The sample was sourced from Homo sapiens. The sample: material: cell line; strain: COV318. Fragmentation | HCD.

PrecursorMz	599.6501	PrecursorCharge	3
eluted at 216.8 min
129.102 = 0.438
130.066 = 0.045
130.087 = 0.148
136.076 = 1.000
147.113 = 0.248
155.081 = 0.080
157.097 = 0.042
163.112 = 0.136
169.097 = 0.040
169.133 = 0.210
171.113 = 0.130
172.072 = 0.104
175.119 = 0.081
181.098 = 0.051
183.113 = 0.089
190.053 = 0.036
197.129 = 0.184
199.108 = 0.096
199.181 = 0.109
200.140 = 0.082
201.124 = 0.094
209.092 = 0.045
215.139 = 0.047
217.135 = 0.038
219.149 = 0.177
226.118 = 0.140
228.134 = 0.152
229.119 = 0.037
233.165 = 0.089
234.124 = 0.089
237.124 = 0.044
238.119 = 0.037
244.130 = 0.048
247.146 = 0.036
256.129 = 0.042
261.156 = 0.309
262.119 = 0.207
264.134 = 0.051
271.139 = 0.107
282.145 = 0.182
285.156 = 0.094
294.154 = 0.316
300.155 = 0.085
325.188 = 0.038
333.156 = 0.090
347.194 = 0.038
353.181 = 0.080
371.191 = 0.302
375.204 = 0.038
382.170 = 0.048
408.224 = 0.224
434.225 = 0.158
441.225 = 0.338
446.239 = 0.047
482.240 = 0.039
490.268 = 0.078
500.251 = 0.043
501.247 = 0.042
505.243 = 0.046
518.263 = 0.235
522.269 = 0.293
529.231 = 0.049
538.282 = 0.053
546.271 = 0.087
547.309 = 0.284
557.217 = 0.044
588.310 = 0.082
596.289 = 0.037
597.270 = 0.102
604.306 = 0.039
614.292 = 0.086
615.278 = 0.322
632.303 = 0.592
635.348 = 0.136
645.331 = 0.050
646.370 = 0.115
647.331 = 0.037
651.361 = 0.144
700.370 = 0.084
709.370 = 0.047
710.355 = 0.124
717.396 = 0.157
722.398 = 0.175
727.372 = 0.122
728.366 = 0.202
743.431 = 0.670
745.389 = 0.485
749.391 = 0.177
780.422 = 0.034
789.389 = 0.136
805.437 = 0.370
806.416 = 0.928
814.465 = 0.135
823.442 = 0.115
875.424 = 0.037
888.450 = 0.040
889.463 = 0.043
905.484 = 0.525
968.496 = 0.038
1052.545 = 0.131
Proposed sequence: PTTAFNLFVGNLNFNK [very strong]
Modified residues: none; Chemical formula: C84H125N21O23; Calculated mass: 1795.9257 Da; Intensity explained: 56%; Source protein: Nucleolin (NCL, P19338)
Fragment annotation: y7 = 806.42; b6 = 632.30; y8 = 905.48; b7 = 745.39; y1-18 = 129.10; b6-17 = 615.28; y2 = 261.16; b4 = 371.19; y4 = 522.27; y1 = 147.11; b5 = 518.26; y3 = 408.22; FN internal = 262.12; b7-17 = 728.37; b3-18 = 282.15; FV-28 internal = 219.15; y6 = 749.39; a7 = 717.40; NL internal = 228.13; y1-17 = 130.09; y5 = 635.35; y7-17 = 789.39; y9 = 1052.55; a2 = 171.11; b7-18 = 727.37; VGN internal = 271.14; GN internal = 172.07; b2 = 199.11; GNL internal = 285.16; AFN internal = 333.16; FN-28 internal = 234.12; b6-18 = 614.29; b3 = 300.16; NL-28 internal = 200.14; b4-18 = 353.18; a5 = 490.27; b2-18 = 181.10; y2-17 = 244.13; AFNL internal = 446.24; y4-17 = 505.24; b5-18 = 500.25; VG internal = 157.10; y8-17 = 888.45; a6 = 604.31; y6^2+ = 375.20; b8-17 = 875.42; FV internal = 247.15